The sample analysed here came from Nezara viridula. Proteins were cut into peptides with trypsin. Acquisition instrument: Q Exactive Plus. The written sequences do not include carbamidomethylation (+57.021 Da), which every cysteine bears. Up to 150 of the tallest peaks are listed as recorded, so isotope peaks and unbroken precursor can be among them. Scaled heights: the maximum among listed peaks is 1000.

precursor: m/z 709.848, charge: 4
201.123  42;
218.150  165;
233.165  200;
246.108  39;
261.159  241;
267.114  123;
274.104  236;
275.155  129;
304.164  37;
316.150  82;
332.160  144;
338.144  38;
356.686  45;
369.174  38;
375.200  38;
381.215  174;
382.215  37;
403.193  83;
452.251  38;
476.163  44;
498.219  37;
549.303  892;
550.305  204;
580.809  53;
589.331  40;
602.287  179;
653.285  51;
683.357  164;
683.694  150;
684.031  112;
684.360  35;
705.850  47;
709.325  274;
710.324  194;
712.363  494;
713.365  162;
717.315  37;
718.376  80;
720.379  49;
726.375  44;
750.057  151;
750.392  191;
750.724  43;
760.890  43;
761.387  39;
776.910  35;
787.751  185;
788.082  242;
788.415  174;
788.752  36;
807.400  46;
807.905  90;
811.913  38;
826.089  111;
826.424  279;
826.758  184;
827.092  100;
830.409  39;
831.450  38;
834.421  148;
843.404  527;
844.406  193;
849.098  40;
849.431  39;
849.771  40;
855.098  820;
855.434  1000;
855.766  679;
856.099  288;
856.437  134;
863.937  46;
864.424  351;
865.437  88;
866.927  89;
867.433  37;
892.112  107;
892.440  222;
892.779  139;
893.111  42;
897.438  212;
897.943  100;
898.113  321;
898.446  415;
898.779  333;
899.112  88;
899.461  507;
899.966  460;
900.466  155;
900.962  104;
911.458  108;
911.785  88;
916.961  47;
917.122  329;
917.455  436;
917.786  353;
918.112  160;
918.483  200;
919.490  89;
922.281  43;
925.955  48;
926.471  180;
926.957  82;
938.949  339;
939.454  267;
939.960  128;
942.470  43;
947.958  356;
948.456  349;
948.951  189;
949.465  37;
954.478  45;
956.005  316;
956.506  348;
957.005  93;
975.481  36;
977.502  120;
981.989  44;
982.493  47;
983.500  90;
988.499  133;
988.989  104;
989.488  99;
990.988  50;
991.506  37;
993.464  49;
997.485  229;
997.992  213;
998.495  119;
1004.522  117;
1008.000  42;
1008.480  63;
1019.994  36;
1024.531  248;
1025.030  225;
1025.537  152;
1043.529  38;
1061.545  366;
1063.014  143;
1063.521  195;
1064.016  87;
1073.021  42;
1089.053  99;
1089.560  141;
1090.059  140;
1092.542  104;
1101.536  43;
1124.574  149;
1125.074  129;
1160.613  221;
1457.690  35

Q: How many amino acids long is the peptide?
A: It contains 26 residues.

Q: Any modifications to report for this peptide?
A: Negative.

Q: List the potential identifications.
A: SGESDLAEHIAIRPTSETVMYPAYAK
Confidence: firm, 99%
Alternatives: n/a

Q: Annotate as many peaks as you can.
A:
* 218.150 = y2 +AK
* 381.215 = y3 +Y
* 452.251 = y4 +A
* 549.303 = y5 +P
* 275.155 = y5++
* 712.363 = y6 +Y
* 356.686 = y6++
* 843.404 = y7 +M
* 942.470 = y8 +V
* 1043.529 = y9 +T
* 1457.690 = y13
* 807.400 = y14++ +R
* 863.937 = y15++ +I
* 899.461 = y16++ +A
* 956.005 = y17++ +I
* 1024.531 = y18++ +H
* 683.357 = y18+++
* 1089.053 = y19++ +E
* 726.375 = y19+++
* 1124.574 = y20++ +A
* 750.057 = y20+++
* 787.751 = y21+++ +L
* 826.089 = y22+++ +D
* 855.098 = y23+++ +S
* 898.113 = y24+++ +E
* 917.122 = y25+++ +G
* 274.104 = b3 +SGE
* 476.163 = b5 +SD
* 897.438 = b17++
* 947.958 = b18++ +T
* 997.485 = b19++ +V
* 1063.014 = b20++ +M
* 201.123 = y2-NH3
* 938.949 = b18-H2O++
* 988.499 = b19-H2O++
* 246.108 = a3
* 316.150 = internal-SDL
* 332.160 = internal-YPA
* 338.144 = internal-AEH
* 382.215 = y3 M+1
* 550.305 = y5 M+1
* 683.694 = y18+++ M+1
* 684.031 = y18+++ M+2
* 684.360 = y18+++ M+3
* 713.365 = y6 M+1
* 750.392 = y20+++ M+1
* 750.724 = y20+++ M+2
* 788.082 = y21+++ M+1
* 788.415 = y21+++ M+2
* 788.752 = y21+++ M+3
* 826.424 = y22+++ M+1
* 826.758 = y22+++ M+2
* 827.092 = y22+++ M+3
* 844.406 = y7 M+1
* 855.434 = y23+++ M+1
* 855.766 = y23+++ M+2
* 856.099 = y23+++ M+3
* 897.943 = b17++ M+1
* 898.446 = y24+++ M+1
* 898.779 = y24+++ M+2
* 899.112 = y24+++ M+3
* 899.966 = y16++ M+1
* 900.466 = y16++ M+2
* 900.962 = y16++ M+3
* 917.455 = y25+++ M+1
* 917.786 = y25+++ M+2
* 918.112 = y25+++ M+3
* 939.454 = b18-H2O++ M+1
* 939.960 = b18-H2O++ M+2
* 948.456 = b18++ M+1
* 948.951 = b18++ M+2
* 956.506 = y17++ M+1
* 957.005 = y17++ M+2
* 997.992 = b19++ M+1
* 998.495 = b19++ M+2
* 1025.030 = y18++ M+1
* 1025.537 = y18++ M+2
* 1063.521 = b20++ M+1
* 1064.016 = b20++ M+2
* 1089.560 = y19++ M+1
* 1090.059 = y19++ M+2
* 1125.074 = y20++ M+1

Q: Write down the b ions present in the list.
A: b3, b5, b17, b18, b19 and b20.